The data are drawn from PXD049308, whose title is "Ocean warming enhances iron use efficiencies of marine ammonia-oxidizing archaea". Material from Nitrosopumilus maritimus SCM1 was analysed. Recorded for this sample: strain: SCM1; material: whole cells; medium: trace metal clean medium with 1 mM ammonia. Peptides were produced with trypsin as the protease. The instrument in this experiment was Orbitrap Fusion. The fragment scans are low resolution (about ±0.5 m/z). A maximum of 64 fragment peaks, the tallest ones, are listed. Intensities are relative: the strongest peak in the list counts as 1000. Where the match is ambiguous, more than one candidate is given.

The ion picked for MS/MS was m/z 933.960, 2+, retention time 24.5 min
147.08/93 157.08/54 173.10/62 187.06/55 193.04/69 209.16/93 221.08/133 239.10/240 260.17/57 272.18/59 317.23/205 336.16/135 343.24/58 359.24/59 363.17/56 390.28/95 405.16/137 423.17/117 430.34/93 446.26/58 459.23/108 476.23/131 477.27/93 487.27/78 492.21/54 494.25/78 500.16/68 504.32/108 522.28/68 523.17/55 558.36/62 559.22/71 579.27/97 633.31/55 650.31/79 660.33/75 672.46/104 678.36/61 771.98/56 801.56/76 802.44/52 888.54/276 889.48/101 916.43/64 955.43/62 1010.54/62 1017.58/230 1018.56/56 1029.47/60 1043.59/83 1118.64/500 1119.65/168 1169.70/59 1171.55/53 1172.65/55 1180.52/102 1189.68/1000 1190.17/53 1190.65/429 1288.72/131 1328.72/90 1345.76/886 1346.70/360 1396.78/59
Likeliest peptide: GYDSVGVATESENQIGLK [very strong]
PTMs: none | Elemental formula: C79H127N21O31 | Matched intensity: 68% | Backbone bonds with an ion: 16 of 17 | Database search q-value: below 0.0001 | Protein's organism: Nitrosopumilus maritimus | Residues the ladder does not order: G1-Y2
Annotation:
* 147.08 = y1
* 260.17 = y2
* 317.23 = y3
* 430.34 = y4
* 558.36 = y5
* 672.46 = y6
* 801.56 = y7
* 888.54 = y8
* 1017.58 = y9
* 1118.64 = y10
* 1189.68 = y11
* 1288.72 = y12
* 1345.76 = y13
* 221.08 = b2
* 336.16 = b3
* 423.17 = b4
* 522.28 = b5
* 579.27 = b6
* 678.36 = b7
* 1171.55 = y11-H2O
* 1172.65 = y11-NH3
* 1328.72 = y13-NH3
* 405.16 = b4-H2O
* 504.32 = b5-H2O
* 660.33 = b7-H2O
* 193.04 = a2
* 494.25 = a5
* 650.31 = a7
* 889.48 = y8 isotope
* 1018.56 = y9 isotope
* 1119.65 = y10 isotope
* 1346.70 = y13 isotope